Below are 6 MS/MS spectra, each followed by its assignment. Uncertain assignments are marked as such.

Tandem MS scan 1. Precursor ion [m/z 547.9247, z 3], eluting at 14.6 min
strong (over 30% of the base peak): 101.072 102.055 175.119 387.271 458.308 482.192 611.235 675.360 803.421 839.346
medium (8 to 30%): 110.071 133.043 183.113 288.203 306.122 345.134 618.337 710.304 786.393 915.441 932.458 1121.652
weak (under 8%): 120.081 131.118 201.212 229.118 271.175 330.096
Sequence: (+27.99)-C(+57.02)RHEVEQGC(+57.02)AVLR (90%)
Interpreted peaks: 101.072 is immonium Q | 102.055 is immonium E | 110.071 is immonium H | 133.043 is immonium C(cam) | 175.119 is y1+ | 229.118 is internal EV | 271.175 is y2-NH3+ | 288.203 is y2+ | 306.122 is b4++ | 345.134 is b2+ | 387.271 is y3+ | 458.308 is y4+ | 482.192 is b3+ | 611.235 is b4+ | 618.337 is y5+ | 675.360 is y6+ | 710.304 is b5+ | 786.393 is y7-NH3+ | 803.421 is y7+ | 839.346 is b6+ | 915.441 is y8-NH3+ | 932.458 is y8+

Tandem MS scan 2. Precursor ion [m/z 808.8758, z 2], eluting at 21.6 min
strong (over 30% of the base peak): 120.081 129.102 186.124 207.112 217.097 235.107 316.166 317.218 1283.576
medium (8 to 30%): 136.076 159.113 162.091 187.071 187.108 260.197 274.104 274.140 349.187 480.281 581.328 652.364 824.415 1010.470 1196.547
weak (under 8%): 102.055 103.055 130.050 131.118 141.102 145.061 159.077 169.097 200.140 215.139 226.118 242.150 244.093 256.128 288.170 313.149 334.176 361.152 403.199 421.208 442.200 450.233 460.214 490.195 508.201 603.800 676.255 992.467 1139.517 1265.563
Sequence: FSVSGEGEGDATYGKL (99%)
Interpreted peaks: 102.055 is immonium E | 120.081 is immonium F | 136.076 is immonium Y | 145.061 is internal SG | 159.077 is internal GE-CO | 159.113 is internal SV-CO | 169.097 is internal SV-H2O | 186.124 is internal GK | 187.071 is internal GE | 187.108 is internal SV | 207.112 is a2+ | 217.097 is b2-H2O+ | 235.107 is b2+ | 244.093 is internal GEG | 256.128 is internal SVS-H2O | 260.197 is y2+ | 274.104 is internal SGE | 274.140 is internal SVS | 316.166 is b3-H2O+ | 317.218 is y3+ | 334.176 is b3+ | 349.187 is internal YGK | 403.199 is b4-H2O+ | 421.208 is b4+ | 450.233 is internal TYGK | 460.214 is b5-H2O+ | 480.281 is y4+ | 581.328 is y5+ | 652.364 is y6+ | 824.415 is y8+ | 992.467 is y10-H2O+ | 1010.470 is y10+ | 1139.517 is y11+ | 1196.547 is y12+ | 1265.563 is y13-H2O+ | 1283.576 is y13+

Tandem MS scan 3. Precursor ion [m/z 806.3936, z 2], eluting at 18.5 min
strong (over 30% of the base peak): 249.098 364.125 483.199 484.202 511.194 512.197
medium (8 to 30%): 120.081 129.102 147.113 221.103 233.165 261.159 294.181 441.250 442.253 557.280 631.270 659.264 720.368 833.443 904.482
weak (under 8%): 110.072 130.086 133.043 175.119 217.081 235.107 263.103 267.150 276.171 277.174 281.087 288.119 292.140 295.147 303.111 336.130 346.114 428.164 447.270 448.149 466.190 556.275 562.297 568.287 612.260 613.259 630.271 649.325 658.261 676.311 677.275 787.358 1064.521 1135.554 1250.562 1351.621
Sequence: FLTDAC(+57.02)ALASDK(+57.02)SR (75%)
Interpreted peaks: 120.081 is immonium F | 133.043 is immonium C(cam) | 175.119 is y1+ | 233.165 is a2+ | 261.159 is b2+ | 447.270 is y3+ | 562.297 is y4+ | 568.287 is y10++ | 649.325 is y5+ | 676.311 is y12++ | 720.368 is y6+ | 833.443 is y7+ | 904.482 is y8+ | 1064.521 is y9+ | 1135.554 is y10+ | 1250.562 is y11+ | 1351.621 is y12+

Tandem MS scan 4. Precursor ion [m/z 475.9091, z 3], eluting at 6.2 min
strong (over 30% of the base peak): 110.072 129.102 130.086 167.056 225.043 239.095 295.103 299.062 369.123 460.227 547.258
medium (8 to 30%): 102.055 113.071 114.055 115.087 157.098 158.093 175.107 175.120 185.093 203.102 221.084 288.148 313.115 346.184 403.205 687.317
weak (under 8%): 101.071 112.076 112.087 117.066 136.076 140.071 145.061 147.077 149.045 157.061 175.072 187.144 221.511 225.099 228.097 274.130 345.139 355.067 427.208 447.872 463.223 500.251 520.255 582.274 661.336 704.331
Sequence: TTSSSTRRSGGGGGR via the M+2 peak (80%)
Interpreted peaks: 112.087 is immonium R-NH3 | 158.093 is y1-NH3+ | 175.107 is a2+ | 175.120 is y1+ | 185.093 is b2-H2O+ | 203.102 is b2+ | 274.130 is y7++ | 346.184 is y4+ | 403.205 is y5+ | 460.227 is y6+ | 547.258 is y7+

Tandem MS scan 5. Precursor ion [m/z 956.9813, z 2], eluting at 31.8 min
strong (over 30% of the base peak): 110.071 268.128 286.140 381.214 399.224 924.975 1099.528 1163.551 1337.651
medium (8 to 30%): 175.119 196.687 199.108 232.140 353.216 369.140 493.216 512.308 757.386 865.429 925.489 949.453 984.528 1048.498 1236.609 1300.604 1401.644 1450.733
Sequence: (+27.99)-GLSILTHDVQSQLNM(+15.99)GR (90%)
Interpreted peaks: 110.071 is immonium H | 175.119 is y1+ | 199.108 is b2+ | 232.140 is y2+ | 268.128 is b3-H2O+ | 286.140 is b3+ | 381.214 is b4-H2O+ | 399.224 is b4+ | 493.216 is y4+ | 512.308 is b5+ | 949.453 is y8+ | 984.528 is y9-CH4SO+ | 1163.551 is y10+ | 1236.609 is y11-CH4SO+ | 1300.604 is y11+ | 1337.651 is y12-CH4SO+ | 1401.644 is y12+ | 1450.733 is y13-CH4SO+

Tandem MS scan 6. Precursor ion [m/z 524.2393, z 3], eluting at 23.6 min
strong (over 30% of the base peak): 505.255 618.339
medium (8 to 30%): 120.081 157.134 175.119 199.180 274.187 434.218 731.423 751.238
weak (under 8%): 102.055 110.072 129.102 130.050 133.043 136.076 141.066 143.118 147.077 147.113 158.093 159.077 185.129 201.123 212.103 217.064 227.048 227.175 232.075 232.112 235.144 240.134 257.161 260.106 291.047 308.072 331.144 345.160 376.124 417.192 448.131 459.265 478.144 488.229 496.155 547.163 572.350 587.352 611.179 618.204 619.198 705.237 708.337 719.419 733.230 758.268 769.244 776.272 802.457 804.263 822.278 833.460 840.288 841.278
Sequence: C(+57.02)M(+15.99)STS(+27.99)ASALLAC(+57.02)VR (75%); alternatively C(+57.02)M(+15.99)STSAS(+27.99)ALLAC(+57.02)VR (10%)
Interpreted peaks for the leading candidate: 133.043 is a1+ | 141.066 is internal AS-H2O | 157.134 is internal AL-CO | 158.093 is y1-NH3+ | 159.077 is internal AS | 175.119 is y1+ | 185.129 is internal AL | 199.180 is internal LL-CO | 227.175 is internal LL | 232.075 is internal AC(+57.02) | 232.112 is internal C(+57.02)V-CO | 257.161 is y2-NH3+ | 260.106 is internal C(+57.02)V | 274.187 is y2+ | 308.072 is b2+ | 331.144 is internal AC(+57.02)V | 345.160 is internal LAC(+57.02) | 417.192 is y3-NH3+ | 434.218 is y3+ | 478.144 is b4-H2O+ | 488.229 is y4-NH3+ | 496.155 is b4+ | 505.255 is y4+ | 611.179 is b5+ | 618.339 is y5+ | 731.423 is y6+ | 751.238 is b7-H2O+ | 769.244 is b7+ | 802.457 is y7+ | 822.278 is b8-H2O+ | 840.288 is b8+

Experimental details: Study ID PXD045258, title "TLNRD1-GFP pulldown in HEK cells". organism=Homo sapiens. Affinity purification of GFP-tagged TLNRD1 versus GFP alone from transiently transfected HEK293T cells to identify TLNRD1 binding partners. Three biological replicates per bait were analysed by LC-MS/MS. Recorded for this sample: strain: HEK293T; material: cell lysate; genotype: transient expression of GFP-TLNRD1; treatment: GFP-TLNRD1 bait; medium: DMEM with 10% fetal bovine serum; extract: GFP-Trap pulldown. Enzyme: trypsin. The peptide ions were fragmented by HCD; the mass spectrometer was Orbitrap Fusion Lumos.